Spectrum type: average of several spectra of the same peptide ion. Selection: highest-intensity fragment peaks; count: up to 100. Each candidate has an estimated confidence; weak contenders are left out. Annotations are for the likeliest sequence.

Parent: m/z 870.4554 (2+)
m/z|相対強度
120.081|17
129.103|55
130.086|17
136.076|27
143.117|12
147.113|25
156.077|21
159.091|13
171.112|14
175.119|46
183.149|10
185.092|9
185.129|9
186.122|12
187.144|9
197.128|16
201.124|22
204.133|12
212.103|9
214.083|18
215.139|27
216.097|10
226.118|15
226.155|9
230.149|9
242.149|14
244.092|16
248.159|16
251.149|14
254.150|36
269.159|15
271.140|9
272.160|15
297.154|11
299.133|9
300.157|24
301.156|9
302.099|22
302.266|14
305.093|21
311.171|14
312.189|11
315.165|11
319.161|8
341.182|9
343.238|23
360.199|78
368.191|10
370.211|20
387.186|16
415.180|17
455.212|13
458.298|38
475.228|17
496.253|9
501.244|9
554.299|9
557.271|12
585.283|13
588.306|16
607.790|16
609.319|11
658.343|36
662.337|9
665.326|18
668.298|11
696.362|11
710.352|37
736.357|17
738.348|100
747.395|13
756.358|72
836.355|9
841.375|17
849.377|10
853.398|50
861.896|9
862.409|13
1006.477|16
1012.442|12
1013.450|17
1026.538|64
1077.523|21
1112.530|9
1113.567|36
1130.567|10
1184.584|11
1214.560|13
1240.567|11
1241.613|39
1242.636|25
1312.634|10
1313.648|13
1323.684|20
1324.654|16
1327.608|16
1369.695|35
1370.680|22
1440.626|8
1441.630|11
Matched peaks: 175.119 [y1], 187.144 [a2], 197.128 [b2-H2O], 215.139 [b2], 216.097 [internal GAS], 254.150 [b3-H2O], 272.160 [b3], 299.133 [internal SPN], 315.165 [internal TGVG], 475.228 [y3], 557.271 [y9++], 588.306 [y4], 609.319 [b8-H2O], 696.362 [b9-H2O], 1026.538 [y8], 1113.567 [y9], 1184.584 [y10], 1241.613 [y11], 1242.636 [y11 isotope], 1312.634 [y12], 1313.648 [y12 isotope], 1369.695 [y13], 1370.680 [y13 isotope]
Interpretation: LTGVGAGASPNNLLD[Carbamidomethyl]QR - 0.99
PTMs: carbamidomethylation on D15; Chemical formula: C72H122N24O26; Calculated mass: 1738.8962 Da; Share of listed intensity explained: 26%; Residues the ladder does not order: L1-T2, P10-L13, D15-Q16

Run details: Derived from Escherichia coli. Spectra were acquired by HCD fragmentation.